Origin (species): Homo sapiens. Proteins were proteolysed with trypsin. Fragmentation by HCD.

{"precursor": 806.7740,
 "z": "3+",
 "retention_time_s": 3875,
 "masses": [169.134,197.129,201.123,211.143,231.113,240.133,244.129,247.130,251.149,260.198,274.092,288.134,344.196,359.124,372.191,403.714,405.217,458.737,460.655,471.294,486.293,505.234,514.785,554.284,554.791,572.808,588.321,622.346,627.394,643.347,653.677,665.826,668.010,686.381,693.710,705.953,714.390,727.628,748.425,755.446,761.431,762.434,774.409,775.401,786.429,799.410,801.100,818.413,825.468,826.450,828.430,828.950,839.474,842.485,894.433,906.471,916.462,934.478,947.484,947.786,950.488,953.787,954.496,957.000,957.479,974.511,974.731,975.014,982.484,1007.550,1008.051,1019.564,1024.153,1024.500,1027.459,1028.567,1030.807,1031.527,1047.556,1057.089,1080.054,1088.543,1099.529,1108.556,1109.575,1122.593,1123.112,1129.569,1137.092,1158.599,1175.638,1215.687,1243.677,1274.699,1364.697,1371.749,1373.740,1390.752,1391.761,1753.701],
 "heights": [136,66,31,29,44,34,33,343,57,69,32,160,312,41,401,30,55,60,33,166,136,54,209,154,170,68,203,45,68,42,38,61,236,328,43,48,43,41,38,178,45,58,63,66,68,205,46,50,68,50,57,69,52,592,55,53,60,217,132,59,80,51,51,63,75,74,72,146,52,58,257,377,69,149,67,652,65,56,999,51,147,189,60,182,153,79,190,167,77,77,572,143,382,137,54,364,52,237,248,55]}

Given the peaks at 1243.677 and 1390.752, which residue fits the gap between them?
Spacing 147.075 -> phenylalanine (F), residue mass 147.068.

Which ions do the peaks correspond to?
ion	m/z
b10	1047.556
y8	1028.567
y7	842.485
y9	1175.638
b12	1243.677
a10	1019.564
y11	1371.749
y11^2	686.381
int(PVF)	344.196
b13 isotope	1391.761
b13	1390.752
b9	934.478
y8^2	514.785
y9^2	588.321
y6	755.446
y4	471.294
b3-H2O	288.134
b19^2	1080.054
b17^2 isotope	975.014
a12	1215.687
y10	1274.699
int(PV-CO)	169.134
y9-NH3	1158.599
b17^2	974.511
y2	260.198
y5	627.394
y7-NH3	825.468
b11^2	572.808
y13^2	786.429
int(PV)	197.129
b9-H2O	916.462
b9-H2O^2	458.737
y17^2	1007.550
b4	405.217
b13-NH3	1373.740
y18^2	1057.089
p-NH3^3	801.100
b12^2	622.346
int(SI)	201.123
int(IP)	211.143

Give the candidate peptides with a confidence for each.
* ASFVQTRGSIPVFWSQRPNLK | 0.99

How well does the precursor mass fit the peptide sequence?
Theoretical m/z 806.7729; mass error +1.4 ppm.

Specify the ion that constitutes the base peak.
m/z 1047.556, ion b10, the first 10 residues (ASFVQTRGSI), charge 1+.

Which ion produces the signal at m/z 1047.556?
The peak at m/z 1047.556 is assigned to b10, which represents the first 10 residues (ASFVQTRGSI), charge 1+.